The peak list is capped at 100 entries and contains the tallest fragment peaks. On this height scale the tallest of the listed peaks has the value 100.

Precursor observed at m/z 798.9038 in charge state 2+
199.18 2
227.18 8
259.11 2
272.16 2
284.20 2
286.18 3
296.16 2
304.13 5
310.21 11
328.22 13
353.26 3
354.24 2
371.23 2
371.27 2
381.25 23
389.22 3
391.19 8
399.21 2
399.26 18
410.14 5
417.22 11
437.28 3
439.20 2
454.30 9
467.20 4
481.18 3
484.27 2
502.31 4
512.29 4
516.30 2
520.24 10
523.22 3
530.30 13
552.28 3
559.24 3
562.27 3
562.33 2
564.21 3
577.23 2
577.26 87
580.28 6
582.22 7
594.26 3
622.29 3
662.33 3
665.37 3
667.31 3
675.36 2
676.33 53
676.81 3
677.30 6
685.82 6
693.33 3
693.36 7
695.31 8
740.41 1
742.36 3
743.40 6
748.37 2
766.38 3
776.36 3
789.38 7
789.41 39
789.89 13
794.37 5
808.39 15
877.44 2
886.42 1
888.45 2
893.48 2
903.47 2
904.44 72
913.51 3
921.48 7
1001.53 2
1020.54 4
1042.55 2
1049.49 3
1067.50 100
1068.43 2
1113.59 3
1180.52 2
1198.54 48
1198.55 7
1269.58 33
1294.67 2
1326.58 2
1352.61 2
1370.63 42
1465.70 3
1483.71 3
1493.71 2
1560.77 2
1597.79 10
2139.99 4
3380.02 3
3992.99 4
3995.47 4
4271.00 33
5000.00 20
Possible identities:
#1 LLTAMYDLVGETDR (0.99)
Modifications: none | Formula: C69H113N17O24S | Calculated monoisotopic mass: 1595.7865 Da | Precursor mass error: +4.1 ppm | Cleavages seen: 11 of 13 | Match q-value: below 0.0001 | Stretches of unproven order: T12-R14
Ion assignments: 199.18 [a2] | 227.18 [b2] | 304.13 [internal TAM] | 310.21 [b3-H2O] | 328.22 [b3] | 371.27 [a4] | 381.25 [b4-H2O] | 391.19 [y3] | 399.26 [b4] | 410.14 [internal MYD] | 417.22 [internal LTAM] | 467.20 [internal TAMY] | 481.18 [internal AMYD] | 502.31 [a5] | 512.29 [b5-H2O] | 520.24 [y4] | 523.22 [internal MYDL] | 530.30 [b5] | 577.26 [y5] | 665.37 [a6] | 675.36 [b6-H2O] | 676.33 [y6] | 676.81 [y12-H2O^2] | 685.82 [y12^2] | 693.36 [b6] | 742.36 [y13^2] | 789.41 [y7] | 789.89 [parent-H2O^2] | 808.39 [b7] | 886.42 [y8-H2O] | 893.48 [a8] | 903.47 [b8-H2O] | 904.44 [y8] | 921.48 [b8] | 1020.54 [b9] | 1049.49 [y9-H2O] | 1067.50 [y9] | 1180.52 [y10-H2O] | 1198.54 [y10] | 1269.58 [y11] | 1352.61 [y12-H2O] | 1370.63 [y12] | 1465.70 [y13-H2O] | 1483.71 [y13]

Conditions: The sample was prepared from Adineta vaga. Sample details: material: whole animal soluble protein extract. The sample was digested using trypsin. The instrument used was timsTOF Pro.